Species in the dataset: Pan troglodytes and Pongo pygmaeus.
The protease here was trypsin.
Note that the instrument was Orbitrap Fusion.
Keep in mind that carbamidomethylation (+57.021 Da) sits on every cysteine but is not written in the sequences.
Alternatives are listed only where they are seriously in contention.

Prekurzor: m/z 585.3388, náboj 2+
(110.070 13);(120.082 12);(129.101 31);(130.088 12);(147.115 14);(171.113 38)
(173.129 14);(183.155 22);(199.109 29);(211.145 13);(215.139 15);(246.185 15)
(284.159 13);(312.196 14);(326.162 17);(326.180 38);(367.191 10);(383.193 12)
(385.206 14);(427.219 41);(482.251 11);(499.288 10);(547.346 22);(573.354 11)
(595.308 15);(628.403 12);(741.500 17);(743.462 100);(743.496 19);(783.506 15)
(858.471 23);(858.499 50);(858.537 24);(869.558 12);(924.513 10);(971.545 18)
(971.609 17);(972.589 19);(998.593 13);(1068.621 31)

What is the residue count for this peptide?
11 amino acid residues.

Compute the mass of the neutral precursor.
The calculation (m/z − 1.00728) × 2 returns 1168.663 Da.

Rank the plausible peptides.
TPLDPVSTIVK (almost certain)

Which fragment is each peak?
- y1-NH3, 130.088
- y1, 147.115
- a2, 171.113
- b2, 199.109
- int PL, 211.145
- int TI, 215.139
- y2, 246.185
- b3, 312.196
- b4, 427.219
- y5, 547.346
- y6-H2O, 628.403
- y7, 743.462
- y8, 858.499
- b9, 924.513
- y10, 1068.621

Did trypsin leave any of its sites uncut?
None were missed.

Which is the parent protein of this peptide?
FSIP2 isoform 1 (CK820_G0001697, A0A2J8PRQ1, Pan troglodytes), residues 4294 to 4304; the same sequence is also encoded elsewhere (other genes: 1).

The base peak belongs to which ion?
m/z 743.462 represents y7, namely the last 7 residues (PVSTIVK), charge 1+.